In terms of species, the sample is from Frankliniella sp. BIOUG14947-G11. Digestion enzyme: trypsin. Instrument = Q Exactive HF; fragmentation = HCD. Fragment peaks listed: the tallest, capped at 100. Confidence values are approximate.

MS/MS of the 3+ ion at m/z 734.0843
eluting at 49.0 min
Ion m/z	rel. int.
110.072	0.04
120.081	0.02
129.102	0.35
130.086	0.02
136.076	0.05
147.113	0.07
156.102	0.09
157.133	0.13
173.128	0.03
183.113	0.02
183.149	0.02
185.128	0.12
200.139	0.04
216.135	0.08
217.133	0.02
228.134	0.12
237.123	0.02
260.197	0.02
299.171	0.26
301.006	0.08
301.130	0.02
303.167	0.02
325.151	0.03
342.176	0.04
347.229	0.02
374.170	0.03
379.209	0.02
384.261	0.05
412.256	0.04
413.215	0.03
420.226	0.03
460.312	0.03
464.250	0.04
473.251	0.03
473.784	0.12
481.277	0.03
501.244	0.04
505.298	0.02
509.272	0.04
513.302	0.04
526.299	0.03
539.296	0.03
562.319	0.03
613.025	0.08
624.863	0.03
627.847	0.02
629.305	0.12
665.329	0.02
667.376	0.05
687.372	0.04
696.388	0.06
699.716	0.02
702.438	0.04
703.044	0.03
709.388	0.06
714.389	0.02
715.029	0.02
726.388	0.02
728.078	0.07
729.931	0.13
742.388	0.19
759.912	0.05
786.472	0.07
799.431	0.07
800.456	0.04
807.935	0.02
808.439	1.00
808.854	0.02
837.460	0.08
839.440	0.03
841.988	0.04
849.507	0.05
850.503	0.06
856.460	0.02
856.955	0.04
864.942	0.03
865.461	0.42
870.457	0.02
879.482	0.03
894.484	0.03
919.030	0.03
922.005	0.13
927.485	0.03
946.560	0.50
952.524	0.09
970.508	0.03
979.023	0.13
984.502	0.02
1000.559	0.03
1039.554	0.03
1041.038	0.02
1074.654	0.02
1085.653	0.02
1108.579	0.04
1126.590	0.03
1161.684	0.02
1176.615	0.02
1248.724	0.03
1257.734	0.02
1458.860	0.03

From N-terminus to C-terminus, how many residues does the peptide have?
The peptide has 18 residues.

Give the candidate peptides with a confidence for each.
LSYHQLPISSKPFEIK(+72.02)LK
Assignment confidence: probable

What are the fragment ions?
110.07 [imm(H)]; 120.08 [imm(F)]; 129.10 [y1-H2O]; 130.09 [y1-NH3]; 136.08 [imm(Y)]; 147.11 [y1]; 173.13 [a2]; 183.11 [b2-H2O]; 260.20 [y2]; 303.17 [internal-SSK]; 374.17 [internal-PFE]; 379.21 [internal-HQL]; 420.23 [b7++]; 460.31 [y3]; 473.25 [a4]; 473.78 [y7++]; 501.24 [b4]; 513.30 [internal-PISSK]; 613.03 [y15+++]; 624.86 [y10++]; 627.85 [b11++]; 629.31 [b5]; 667.38 [y16+++]; 687.37 [internal-PFEIK(+72.02)]; 696.39 [y17+++]; 702.44 [y5]; 714.39 [a6]; 728.08 [precursor-H2O+++]; 729.93 [y12++]; 742.39 [b6]; 786.47 [y13++]; 800.46 [internal-PFEIK(+72.02)L]; 839.44 [b7]; 841.99 [y14-NH3++]; 849.51 [y6]; 850.50 [y14++]; 919.03 [y15++]; 946.56 [y7]; 952.52 [b8]; 1000.56 [y16++]; 1039.55 [b9]; 1074.65 [y8]; 1108.58 [b10-H2O]; 1126.59 [b10]; 1161.68 [y9]; 1248.72 [y10]; 1458.86 [y12]